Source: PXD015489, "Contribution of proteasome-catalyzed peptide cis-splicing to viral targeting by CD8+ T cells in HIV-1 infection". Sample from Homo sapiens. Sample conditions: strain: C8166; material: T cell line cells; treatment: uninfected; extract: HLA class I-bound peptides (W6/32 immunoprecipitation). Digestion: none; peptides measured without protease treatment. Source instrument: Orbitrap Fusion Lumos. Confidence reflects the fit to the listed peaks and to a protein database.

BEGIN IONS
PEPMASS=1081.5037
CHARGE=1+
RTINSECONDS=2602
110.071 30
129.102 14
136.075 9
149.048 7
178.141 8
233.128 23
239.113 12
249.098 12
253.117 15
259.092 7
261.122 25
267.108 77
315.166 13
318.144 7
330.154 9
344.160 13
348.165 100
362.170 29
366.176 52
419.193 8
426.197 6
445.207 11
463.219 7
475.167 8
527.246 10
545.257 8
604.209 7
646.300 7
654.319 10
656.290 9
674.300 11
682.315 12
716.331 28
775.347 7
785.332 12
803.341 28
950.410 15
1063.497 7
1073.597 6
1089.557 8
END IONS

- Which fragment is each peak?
  315.166 → b3
527.246 → b5-18
545.257 → b5
646.300 → a6
656.290 → b6-18
674.300 → b6
775.347 → a7
785.332 → b7-18
803.341 → b7
950.410 → b8
1063.497 → p-18

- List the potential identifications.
  1) KADTEEEFL - almost certain, 99%